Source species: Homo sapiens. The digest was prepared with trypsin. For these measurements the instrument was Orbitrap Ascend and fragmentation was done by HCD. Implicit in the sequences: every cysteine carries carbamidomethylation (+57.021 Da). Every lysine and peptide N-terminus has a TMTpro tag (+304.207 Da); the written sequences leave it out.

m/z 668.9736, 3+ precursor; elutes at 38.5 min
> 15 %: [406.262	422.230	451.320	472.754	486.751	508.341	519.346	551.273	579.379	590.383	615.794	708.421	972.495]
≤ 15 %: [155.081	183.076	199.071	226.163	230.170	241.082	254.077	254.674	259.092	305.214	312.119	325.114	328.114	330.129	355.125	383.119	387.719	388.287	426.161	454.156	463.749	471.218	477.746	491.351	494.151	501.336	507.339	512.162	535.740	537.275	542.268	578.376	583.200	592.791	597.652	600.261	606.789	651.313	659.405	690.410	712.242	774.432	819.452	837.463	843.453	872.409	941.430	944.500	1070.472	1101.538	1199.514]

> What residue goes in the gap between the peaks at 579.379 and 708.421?
Gap of 129.042 observed, consistent with residue mass 129.043 for glutamate (E).

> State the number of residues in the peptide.
12 amino acid residues.

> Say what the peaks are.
[(508.341, "y2"), (579.379, "y3"), (519.346, "b2"), (590.383, "b3"), (708.421, "y4"), (451.320, "y1"), (406.262, "b1"), (774.432, "b5-H3PO4"), (259.092, "int(EE)"), (241.082, "int(EE-H2O)"), (690.410, "y4-H2O"), (254.674, "y2²⁺"), (1070.472, "b7-H3PO4"), (837.463, "y5"), (659.405, "b4-H3PO4"), (305.214, "tag ion"), (501.336, "b2-H2O"), (941.430, "b6-H3PO4"), (1199.514, "b8-H3PO4"), (491.351, "a2"), (872.409, "b5"), (330.129, "int(EEA)"), (226.163, "y1²⁺"), (312.119, "int(EEA-H2O)"), (819.452, "y5-H2O")]

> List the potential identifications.
TIAS[Phospho]DS[Phospho]EEEAGK (99%)

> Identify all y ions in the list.
y1, y2, y3, y4 and y5.

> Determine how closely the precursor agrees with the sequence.
The calculated m/z comes out at 668.9735, for an error of +0.1 ppm.

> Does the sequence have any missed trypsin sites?
No.

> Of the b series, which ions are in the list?
b1, b2, b3 and b5.